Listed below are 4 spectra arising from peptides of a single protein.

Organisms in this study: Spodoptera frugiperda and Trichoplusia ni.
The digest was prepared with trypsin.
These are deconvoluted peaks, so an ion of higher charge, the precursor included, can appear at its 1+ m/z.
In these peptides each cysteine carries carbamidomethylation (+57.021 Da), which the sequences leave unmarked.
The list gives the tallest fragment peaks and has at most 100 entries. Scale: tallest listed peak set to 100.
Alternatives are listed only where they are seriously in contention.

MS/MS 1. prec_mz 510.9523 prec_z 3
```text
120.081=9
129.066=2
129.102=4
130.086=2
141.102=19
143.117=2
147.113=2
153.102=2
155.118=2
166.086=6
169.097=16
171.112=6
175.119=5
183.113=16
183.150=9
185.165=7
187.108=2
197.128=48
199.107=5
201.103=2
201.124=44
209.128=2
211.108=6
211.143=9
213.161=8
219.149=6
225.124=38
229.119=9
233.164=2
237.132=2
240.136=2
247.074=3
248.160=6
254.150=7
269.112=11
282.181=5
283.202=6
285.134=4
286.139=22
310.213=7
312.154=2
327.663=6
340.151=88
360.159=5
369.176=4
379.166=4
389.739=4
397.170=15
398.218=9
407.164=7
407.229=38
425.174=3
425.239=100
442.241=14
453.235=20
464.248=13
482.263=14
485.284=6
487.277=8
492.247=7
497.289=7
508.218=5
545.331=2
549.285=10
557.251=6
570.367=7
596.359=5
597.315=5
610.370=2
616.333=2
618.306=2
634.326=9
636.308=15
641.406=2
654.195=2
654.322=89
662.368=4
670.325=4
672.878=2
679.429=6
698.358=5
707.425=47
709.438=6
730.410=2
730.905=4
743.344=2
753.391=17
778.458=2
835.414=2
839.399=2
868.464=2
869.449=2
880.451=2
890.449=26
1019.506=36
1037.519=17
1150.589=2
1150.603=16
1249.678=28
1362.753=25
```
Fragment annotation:
| m/z | ion |
|---|---|
| 147.113 | y1 |
| 248.160 | y2 |
| 442.241 | y4 |
| 654.322 | y6 |
| 327.663 | y6++ |
| 753.391 | y7 |
| 890.449 | y8 |
| 1037.519 | y9 |
| 1150.603 | y10 |
| 1249.678 | y11 |
| 1362.753 | y12 |
| 730.410 | y13++ |
| 487.277 | y13+++ |
| 169.097 | b2 |
| 282.181 | b3 |
| 641.406 | b6 |
| 778.458 | b7 |
| 389.739 | b7++ |
| 129.102 | y1-H2O |
| 130.086 | y1-NH3 |
| 636.308 | y6-H2O |
| 1019.506 | y9-H2O |
| 616.333 | y11-H2O++ |
| 672.878 | y12-H2O++ |
| 141.102 | a2 |
| 310.213 | int PLV |
| 312.154 | int VPD |
| 369.176 | int VPDG |
| 398.218 | int LFH |
| 407.164 | int PDGH |
| 497.289 | int VLFH |
| 508.218 | int PDGHT |
| 570.367 | int PLVLF |
| 707.425 | int PLVLFH |
| 120.081 | immonium F |
Peptide candidates:
- APLVLFHVPDGHTK (prob. 0.99)

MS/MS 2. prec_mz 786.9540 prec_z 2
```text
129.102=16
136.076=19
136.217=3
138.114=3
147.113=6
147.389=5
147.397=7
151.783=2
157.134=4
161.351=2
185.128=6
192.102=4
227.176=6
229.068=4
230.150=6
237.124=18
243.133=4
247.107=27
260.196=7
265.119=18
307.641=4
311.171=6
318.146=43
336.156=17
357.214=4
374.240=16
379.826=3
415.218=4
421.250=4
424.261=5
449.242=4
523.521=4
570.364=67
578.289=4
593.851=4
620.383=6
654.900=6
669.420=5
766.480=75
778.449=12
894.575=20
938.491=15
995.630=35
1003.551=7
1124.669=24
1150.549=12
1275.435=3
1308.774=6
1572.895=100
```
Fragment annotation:
| m/z | ion |
|---|---|
| 147.113 | y1 |
| 260.196 | y2 |
| 374.240 | y3 |
| 570.364 | y5 |
| 669.420 | y6 |
| 766.480 | y7 |
| 894.575 | y8 |
| 995.630 | y9 |
| 1124.669 | y10 |
| 1308.774 | y12 |
| 654.900 | y12++ |
| 265.119 | b2 |
| 336.156 | b3 |
| 449.242 | b4 |
| 578.289 | b5 |
| 1003.551 | b9 |
| 129.102 | y1-H2O |
| 357.214 | y3-NH3 |
| 247.107 | b2-H2O |
| 318.146 | b3-H2O |
| 237.124 | a2 |
| 778.449 | precursor-NH3++ |
| 1572.895 | precursor |
| 157.134 | int AL-CO |
| 185.128 | int AL |
| 230.150 | int TK |
| 243.133 | int LE |
| 311.171 | int PVN |
| 415.218 | int TALE |
| 136.076 | immonium Y |
Peptide candidates:
- YTALETKPVPVNLK (prob. 0.99)

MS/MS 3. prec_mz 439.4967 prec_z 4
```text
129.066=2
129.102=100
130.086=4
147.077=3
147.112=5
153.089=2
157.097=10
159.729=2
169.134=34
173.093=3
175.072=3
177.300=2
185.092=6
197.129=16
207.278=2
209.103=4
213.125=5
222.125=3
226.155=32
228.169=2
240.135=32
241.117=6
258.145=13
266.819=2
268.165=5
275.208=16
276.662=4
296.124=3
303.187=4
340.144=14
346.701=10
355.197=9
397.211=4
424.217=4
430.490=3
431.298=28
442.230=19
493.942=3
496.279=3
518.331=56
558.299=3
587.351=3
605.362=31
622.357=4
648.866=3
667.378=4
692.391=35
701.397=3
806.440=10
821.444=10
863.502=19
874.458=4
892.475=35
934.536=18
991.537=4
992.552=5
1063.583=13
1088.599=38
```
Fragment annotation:
| m/z | ion |
|---|---|
| 147.112 | y1 |
| 275.208 | y2 |
| 431.298 | y4 |
| 518.331 | y5 |
| 605.362 | y6 |
| 303.187 | y6++ |
| 692.391 | y7 |
| 346.701 | y7++ |
| 821.444 | y8 |
| 892.475 | y9 |
| 991.537 | y10 |
| 496.279 | y10++ |
| 1088.599 | y11 |
| 258.145 | b2 |
| 355.197 | b3 |
| 442.230 | b4 |
| 667.378 | b6 |
| 863.502 | b8 |
| 934.536 | b9 |
| 1063.583 | b10 |
| 129.102 | y1-H2O |
| 130.086 | y1-NH3 |
| 587.351 | y6-H2O |
| 874.458 | y9-H2O |
| 648.866 | y13-NH3++ |
| 240.135 | b2-H2O |
| 241.117 | b2-NH3 |
| 424.217 | b4-H2O |
| 147.077 | int SS-CO |
| 157.097 | int GV |
| 169.134 | int PV-CO |
| 175.072 | int SS |
| 185.092 | int PS |
| 197.129 | int PV |
| 226.155 | int PK |
| 228.169 | int VK |
| 268.165 | int PVA |
| 397.211 | int PVAE |
| 622.357 | int PKPVAE |
Peptide candidates:
- KEPSPKPVAESSSGVKK (prob. 0.99)

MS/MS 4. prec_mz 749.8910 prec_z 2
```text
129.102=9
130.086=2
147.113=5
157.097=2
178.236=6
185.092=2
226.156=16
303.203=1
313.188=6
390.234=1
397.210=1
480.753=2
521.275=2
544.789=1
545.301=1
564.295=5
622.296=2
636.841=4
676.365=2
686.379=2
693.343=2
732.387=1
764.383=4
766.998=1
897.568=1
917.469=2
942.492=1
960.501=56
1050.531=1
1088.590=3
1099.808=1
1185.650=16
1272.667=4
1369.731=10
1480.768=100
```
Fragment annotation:
| m/z | ion |
|---|---|
| 147.113 | y1 |
| 303.203 | y3 |
| 390.234 | y4 |
| 564.295 | y6 |
| 693.343 | y7 |
| 764.383 | y8 |
| 960.501 | y10 |
| 480.753 | y10++ |
| 1088.590 | y11 |
| 1185.650 | y12 |
| 1272.667 | y13 |
| 636.841 | y13++ |
| 1369.731 | y14 |
| 129.102 | y1-H2O |
| 130.086 | y1-NH3 |
| 942.492 | y10-H2O |
| 676.365 | y14-H2O++ |
| 521.275 | b5-H2O |
| 917.469 | b9-H2O |
| 157.097 | int GV |
| 185.092 | int PS |
| 226.156 | int PK |
| 313.188 | int SPK |
| 397.210 | int PVAE |
Peptide candidates:
- EPSPKPVAESSSGVK (prob. 0.99)

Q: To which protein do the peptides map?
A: Bifunctional glutamate/proline--tRNA ligase (LOC113498448, A0A7E5W0U1, Trichoplusia ni).